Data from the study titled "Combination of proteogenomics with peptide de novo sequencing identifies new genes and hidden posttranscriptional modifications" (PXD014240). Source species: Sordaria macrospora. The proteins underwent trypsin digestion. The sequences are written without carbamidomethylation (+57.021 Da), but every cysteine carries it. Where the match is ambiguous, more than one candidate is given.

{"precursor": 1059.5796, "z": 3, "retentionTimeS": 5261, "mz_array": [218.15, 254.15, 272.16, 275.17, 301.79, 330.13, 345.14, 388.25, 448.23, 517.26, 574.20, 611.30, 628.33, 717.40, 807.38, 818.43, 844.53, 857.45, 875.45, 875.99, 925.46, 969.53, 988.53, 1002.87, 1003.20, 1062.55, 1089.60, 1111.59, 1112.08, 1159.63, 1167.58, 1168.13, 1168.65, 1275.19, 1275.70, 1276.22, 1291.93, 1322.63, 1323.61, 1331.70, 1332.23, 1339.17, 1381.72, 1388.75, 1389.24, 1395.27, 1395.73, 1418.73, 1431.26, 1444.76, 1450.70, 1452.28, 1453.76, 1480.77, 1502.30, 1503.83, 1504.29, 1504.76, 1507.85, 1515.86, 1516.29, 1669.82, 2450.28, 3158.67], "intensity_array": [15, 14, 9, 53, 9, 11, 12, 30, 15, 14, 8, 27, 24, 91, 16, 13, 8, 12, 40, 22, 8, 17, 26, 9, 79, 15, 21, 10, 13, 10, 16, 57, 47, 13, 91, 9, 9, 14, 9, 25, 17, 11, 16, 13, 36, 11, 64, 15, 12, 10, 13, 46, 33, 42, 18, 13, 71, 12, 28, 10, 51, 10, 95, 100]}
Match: AVTENLVDLVWGESRPPRPSEPVFLLGAK (prob. 90%)
Modified residues: none; Elemental formula: C145H230N38O42; Error: +4.4 ppm; Explained intensity: 33%; Backbone bonds with an ion: 13 of 28; Organism: Sordaria macrospora; Precursor neutral mass: 3175.717 Da
Assigned peaks:
218.15  y2
254.15  b3-H2O
272.16  b3
275.17  y3
345.14  TEN internal
388.25  y4
611.30  b6-NH3
628.33  b6
844.53  y8
875.45  b16-NH3^2
875.99  y16^2
1002.87  y27^3
1111.59  y20^2
1159.63  y21-NH3^2
1168.13  y21^2
1275.19  y23^2
1388.75  y25^2
1389.24  y25^2 M+1
1444.76  y26-NH3^2
1503.83  y27^2
1507.85  y14
1669.82  b15
2450.28  y22